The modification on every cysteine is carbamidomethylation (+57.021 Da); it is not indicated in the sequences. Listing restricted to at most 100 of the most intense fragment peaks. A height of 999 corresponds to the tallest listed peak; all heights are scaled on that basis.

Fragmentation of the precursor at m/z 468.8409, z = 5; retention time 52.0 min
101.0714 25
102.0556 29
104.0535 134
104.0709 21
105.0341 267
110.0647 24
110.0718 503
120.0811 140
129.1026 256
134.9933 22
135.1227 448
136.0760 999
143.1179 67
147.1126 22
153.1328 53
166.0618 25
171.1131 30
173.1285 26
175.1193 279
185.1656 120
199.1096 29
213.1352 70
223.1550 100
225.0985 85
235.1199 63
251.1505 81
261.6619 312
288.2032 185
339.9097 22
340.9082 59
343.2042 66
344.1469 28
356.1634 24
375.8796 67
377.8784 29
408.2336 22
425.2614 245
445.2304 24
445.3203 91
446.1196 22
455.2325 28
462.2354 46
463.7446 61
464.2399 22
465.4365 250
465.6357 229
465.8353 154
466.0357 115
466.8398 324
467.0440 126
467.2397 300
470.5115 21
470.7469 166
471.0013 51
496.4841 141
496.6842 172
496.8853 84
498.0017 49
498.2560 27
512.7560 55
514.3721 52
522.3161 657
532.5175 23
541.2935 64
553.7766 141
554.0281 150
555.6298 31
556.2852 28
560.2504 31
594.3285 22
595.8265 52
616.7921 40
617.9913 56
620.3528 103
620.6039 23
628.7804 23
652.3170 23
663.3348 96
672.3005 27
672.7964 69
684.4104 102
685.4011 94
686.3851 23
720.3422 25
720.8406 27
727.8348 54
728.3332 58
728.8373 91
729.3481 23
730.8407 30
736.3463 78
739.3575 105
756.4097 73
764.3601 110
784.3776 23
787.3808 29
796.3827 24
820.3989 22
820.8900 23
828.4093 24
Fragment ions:
  175.1193 y1
  288.2032 y2
  425.2614 y3
  213.1352 y3(2+)
  522.3161 y4
  261.6619 y4(2+)
  756.4097 y6
  555.6298 y13(3+)
  663.3348 y16(3+)
  736.3463 b12(2+)
  828.4093 b14(2+)
  408.2336 y3-NH3
  199.1096 b2-NH3
  727.8348 b12-NH3(2+)
  784.3776 b13-NH3(2+)
  465.4365 p-NH3(5+)
  102.0556 imm(E)
  110.0718 imm(H)
  120.0811 imm(F)
  136.0760 imm(Y)
  465.6357 p-NH3(5+)+i
  465.8353 p-NH3(5+)+2i
  466.0357 p-NH3(5+)+3i
  728.3332 b12-NH3(2+)+i
  728.8373 b12-NH3(2+)+2i
Ranking:
1. KSHHGEHERPEFIAYPHLR 99%
Mods: none
Calculated mass: 2339.1672 Da
Precursor mass error: +0.4 ppm
Backbone bonds with an ion: 9 of 18
Taxon: Homo sapiens
Precursor neutral mass: 2339.168 Da

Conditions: The sample was sourced from Homo sapiens. Ions fragmented via HCD.